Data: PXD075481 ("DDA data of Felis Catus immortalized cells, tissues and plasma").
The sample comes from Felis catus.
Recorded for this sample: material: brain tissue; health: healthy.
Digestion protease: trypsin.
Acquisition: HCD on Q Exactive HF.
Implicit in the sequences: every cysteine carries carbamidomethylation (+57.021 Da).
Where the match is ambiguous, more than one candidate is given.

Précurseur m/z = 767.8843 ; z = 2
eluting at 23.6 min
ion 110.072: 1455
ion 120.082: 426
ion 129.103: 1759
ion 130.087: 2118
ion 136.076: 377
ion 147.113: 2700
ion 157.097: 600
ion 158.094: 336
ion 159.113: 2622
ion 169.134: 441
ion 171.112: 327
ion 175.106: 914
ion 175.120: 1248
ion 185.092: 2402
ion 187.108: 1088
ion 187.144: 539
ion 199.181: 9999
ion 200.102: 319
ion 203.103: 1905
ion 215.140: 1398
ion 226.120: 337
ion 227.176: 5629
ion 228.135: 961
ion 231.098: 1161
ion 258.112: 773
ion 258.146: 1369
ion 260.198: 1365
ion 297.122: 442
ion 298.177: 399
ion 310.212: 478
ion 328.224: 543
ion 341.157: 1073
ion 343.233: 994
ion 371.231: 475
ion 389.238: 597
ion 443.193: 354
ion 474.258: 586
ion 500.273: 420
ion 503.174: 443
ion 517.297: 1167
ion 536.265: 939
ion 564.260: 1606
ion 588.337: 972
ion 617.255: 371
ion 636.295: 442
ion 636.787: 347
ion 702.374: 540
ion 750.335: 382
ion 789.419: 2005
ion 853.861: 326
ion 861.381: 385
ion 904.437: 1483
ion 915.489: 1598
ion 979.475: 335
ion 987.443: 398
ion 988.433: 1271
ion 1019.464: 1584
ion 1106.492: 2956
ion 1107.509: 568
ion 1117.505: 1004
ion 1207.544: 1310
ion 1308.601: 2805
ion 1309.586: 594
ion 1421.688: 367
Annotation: 129.10: y1-H2O, 130.09: y1-NH3, 147.11: y1, 175.11: int TT-CO, 185.09: int TT-H2O, 187.14: int LT-CO, 199.18: a2, 200.10: int AQ, 203.10: int TT, 215.14: int LT, 227.18: b2, 260.20: y2, 310.21: b3-H2O, 328.22: b3, 371.23: y3-H2O, 389.24: y3, 443.19: int NAQE, 500.27: y4-NH3, 517.30: y4, 588.34: y5, 702.37: y6, 789.42: y7, 904.44: y8, 1019.46: y9, 1106.49: y10, 1207.54: y11, 1308.60: y12, 1421.69: y13
Top hit: ILTTSDDSNAQEIK
P(correct): 99%
PTMs: none
Formula: C63H107N17O27
Calculated monoisotopic mass: 1533.7522 Da
Matched intensity: 64%
Bonds covered: 13 of 13
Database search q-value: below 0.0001
Protein match: Lipid droplet-associated hydrolase (LDAH, A0ABI7X6N9)